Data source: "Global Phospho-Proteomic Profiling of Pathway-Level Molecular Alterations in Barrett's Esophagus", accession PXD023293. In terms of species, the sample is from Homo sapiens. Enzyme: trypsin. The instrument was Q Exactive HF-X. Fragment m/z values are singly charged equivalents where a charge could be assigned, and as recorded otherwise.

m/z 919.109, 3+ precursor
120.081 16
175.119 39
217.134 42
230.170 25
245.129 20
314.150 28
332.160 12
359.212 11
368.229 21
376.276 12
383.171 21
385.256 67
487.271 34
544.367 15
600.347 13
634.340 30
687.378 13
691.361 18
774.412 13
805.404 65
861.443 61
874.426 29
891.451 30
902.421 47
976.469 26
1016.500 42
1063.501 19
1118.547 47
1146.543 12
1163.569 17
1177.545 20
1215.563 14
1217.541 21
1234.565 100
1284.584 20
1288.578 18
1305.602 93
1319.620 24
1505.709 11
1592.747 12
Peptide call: [TMT6plex]-EQFGNNPFSSLAGNSDSSSSQPLR (confidence 99%)
Chemical formula: C113[13C]4H180N33[15N]O43 | Calculated monoisotopic mass: 2754.3048 Da | Explained intensity: 84% | Source protein: Ubiquilin-4 (UBQLN4, Q9NRR5) | Position in protein: 299-322 | Protein's organism: Homo sapiens | Order not fixed by the main ion series: N6-P7, S10-L11, S20-Q21, P22-L23
Peak assignments: 175.119 y(1); 385.256 y(3); 600.347 y(5); 687.378 y(6); 774.412 y(7); 861.443 y(8); 976.469 y(9); 1063.501 y(10); 1177.545 y(11); 1234.565 y(12); 1305.602 y(13); 1505.709 y(15); 1592.747 y(16); 359.212 b(1); 487.271 b(2); 634.340 b(3); 691.361 b(4); 805.404 b(5); 1016.500 b(7); 1163.569 b(8); 368.229 y(3)-17; 1217.541 y(12)-17; 1288.578 y(13)-17; 902.421 b(6)-17; 1146.543 b(8)-17; 1319.620 b(10)-18; 217.134 int PF-28; 245.129 int PF; 314.150 int PFS-18; 332.160 int PFS; 120.081 imm(F); 230.170 tag ion